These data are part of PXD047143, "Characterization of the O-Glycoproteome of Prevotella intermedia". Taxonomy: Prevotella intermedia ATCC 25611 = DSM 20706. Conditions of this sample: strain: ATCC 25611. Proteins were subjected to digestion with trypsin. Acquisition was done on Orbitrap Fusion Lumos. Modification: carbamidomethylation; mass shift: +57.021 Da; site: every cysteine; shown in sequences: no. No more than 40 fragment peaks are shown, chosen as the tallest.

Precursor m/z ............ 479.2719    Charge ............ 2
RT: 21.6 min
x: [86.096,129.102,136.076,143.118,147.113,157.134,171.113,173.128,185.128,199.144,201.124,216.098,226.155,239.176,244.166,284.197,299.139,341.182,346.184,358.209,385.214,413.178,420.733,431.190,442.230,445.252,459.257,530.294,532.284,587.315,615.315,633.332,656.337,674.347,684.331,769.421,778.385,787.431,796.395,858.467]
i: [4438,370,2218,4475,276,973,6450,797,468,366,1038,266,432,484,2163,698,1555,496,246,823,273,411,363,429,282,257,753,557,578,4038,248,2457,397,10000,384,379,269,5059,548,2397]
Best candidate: VALSGATNPK
Confidence in the match: 0.99
Modifications: none
Elemental formula: C41H72N12O14
Monoisotopic mass: 956.5291 Da
Explained intensity: 82%
Order not fixed by the main ion series: none
Interpreted peaks:
immonium L/I: 86.096
y1-H2O: 129.102
a2: 143.118
y1: 147.113
AL-CO internal: 157.134
b2: 171.113
LS-CO internal: 173.128
AL internal: 185.128
LS internal: 201.124
TN internal: 216.098
y2-H2O: 226.155
y2: 244.166
b3: 284.197
y3-NH3: 341.182
y3: 358.209
y8-H2O++: 385.214
y9-H2O++: 420.733
y4-NH3: 442.230
y4: 459.257
y5: 530.294
y6: 587.315
y7-H2O: 656.337
y7: 674.347
y8-H2O: 769.421
y8: 787.431
y9: 858.467
Likely co-fragmented peptide: YYTSVGNR (2+, m/z 480.23): y3 346.184, y4 445.252, y5 532.284, y6 633.332, y7 796.395